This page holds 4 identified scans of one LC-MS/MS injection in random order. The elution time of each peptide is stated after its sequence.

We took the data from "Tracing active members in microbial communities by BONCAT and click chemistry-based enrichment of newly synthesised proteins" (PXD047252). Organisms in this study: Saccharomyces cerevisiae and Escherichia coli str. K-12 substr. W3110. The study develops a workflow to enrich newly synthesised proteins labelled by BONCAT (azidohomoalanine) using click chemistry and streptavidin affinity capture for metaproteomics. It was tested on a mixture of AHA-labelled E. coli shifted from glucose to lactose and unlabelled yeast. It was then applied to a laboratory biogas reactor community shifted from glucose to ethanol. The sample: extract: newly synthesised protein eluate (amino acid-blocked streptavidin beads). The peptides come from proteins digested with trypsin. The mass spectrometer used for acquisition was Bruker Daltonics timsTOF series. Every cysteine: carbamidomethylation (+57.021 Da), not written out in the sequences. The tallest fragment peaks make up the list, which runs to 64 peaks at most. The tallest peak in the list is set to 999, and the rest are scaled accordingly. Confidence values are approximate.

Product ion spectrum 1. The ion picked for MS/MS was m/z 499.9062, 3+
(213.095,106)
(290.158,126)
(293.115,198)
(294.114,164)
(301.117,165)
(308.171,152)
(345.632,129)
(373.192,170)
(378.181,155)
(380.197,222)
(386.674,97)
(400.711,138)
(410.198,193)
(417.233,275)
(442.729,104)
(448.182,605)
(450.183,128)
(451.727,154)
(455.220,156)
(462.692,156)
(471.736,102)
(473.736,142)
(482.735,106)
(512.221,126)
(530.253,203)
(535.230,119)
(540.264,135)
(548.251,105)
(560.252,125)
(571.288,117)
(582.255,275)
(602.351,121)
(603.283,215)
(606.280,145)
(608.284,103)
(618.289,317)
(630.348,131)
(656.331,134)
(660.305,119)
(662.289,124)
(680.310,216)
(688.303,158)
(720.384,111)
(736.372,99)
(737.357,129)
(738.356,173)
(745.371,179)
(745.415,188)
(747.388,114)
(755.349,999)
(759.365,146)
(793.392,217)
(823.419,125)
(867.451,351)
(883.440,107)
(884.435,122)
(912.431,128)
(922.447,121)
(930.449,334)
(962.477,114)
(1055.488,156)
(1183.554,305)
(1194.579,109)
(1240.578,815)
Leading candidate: SGIGGADGKHGLHEY
Chance of being right: 99%
Ion assignments: 293.115: y2-H2O; 301.117: int. GGAD; 308.171: int. HGL; 378.181: y6 2+; 380.197: int. LHE; 448.182: y3; 618.289: y5; 755.349: y6; 883.440: y7; 922.447: y8-H2O; 1055.488: y9; 1183.554: y11; 1240.578: y12
RT (min): 16.6

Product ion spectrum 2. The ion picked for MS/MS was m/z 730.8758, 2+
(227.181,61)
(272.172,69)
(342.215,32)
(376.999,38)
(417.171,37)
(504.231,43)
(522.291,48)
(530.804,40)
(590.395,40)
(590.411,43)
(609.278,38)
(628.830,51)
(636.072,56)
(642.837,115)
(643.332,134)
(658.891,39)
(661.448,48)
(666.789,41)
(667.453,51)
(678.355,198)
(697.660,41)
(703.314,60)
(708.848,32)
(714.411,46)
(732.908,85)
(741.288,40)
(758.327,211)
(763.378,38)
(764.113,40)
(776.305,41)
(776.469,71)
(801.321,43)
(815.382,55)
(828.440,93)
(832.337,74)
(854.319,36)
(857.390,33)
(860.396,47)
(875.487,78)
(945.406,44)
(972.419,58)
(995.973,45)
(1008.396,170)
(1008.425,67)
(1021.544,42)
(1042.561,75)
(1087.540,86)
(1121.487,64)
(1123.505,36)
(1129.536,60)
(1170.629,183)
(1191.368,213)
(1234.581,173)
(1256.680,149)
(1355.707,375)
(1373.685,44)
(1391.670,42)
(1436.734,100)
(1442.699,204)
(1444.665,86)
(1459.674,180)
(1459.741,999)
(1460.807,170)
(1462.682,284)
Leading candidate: ILILHADHEQNAS
Chance of being right: 99%
Ion assignments: 590.395: b5; 609.278: y11-NH3 2+; 642.837: b11 2+; 661.448: b6; 678.355: b12 2+; 776.469: b7; 854.319: y8-NH3; 1008.425: y9; 1042.561: b9; 1121.487: y10; 1170.629: b10; 1234.581: y11; 1355.707: b12
RT (min): 22.4

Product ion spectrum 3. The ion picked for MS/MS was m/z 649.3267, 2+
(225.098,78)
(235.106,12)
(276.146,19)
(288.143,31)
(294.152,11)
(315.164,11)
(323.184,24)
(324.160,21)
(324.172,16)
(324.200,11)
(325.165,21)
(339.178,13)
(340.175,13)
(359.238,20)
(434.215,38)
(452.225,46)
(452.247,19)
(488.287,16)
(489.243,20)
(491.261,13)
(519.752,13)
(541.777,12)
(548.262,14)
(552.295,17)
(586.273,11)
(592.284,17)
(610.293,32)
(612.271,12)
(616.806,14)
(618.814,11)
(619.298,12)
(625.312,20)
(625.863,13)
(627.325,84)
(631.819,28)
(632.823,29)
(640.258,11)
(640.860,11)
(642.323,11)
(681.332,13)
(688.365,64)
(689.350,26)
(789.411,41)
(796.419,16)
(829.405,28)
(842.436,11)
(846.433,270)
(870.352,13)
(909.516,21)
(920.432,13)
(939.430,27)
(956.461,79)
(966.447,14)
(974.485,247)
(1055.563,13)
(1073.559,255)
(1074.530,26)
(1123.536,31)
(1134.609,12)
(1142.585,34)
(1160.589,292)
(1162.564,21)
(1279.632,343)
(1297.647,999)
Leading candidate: HSVQGTAEELAR
Chance of being right: 99%
Ion assignments: 225.098: b2; 315.164: int. SVQ; 324.172: b3; 359.238: y3; 434.215: b4-H2O; 452.225: b4; 488.287: y4; 592.284: b6-H2O; 610.293: b6; 681.332: b7; 688.365: y6; 789.411: y7; 829.405: y8-NH3; 846.433: y8; 939.430: b9; 974.485: y9; 1055.563: y10-H2O; 1073.559: y10; 1123.536: b11; 1142.585: y11-H2O; 1160.589: y11; 1297.647: p
RT (min): 17.5

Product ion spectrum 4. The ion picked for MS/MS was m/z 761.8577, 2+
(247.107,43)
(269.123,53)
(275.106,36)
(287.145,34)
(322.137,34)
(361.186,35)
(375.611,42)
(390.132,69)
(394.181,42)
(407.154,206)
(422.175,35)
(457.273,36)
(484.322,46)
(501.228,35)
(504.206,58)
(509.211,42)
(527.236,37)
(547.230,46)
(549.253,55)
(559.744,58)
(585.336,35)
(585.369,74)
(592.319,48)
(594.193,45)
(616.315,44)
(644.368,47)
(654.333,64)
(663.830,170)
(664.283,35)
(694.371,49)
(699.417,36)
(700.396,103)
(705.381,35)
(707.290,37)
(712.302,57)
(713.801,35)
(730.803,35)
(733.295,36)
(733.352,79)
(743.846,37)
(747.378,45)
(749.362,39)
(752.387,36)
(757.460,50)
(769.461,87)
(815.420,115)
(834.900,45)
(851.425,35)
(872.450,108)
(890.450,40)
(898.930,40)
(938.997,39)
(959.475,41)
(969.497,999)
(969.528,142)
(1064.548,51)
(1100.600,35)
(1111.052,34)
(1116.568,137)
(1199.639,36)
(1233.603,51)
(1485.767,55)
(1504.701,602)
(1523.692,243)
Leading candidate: QYDFPGDDTPIVR
Chance of being right: 99%
Ion assignments: 275.106: b2-NH3; 390.132: b3-NH3; 407.154: b3; 484.322: y4; 585.369: y5; 700.396: y6; 815.420: y7; 872.450: y8; 969.497: y9; 1116.568: y10
RT (min): 33.6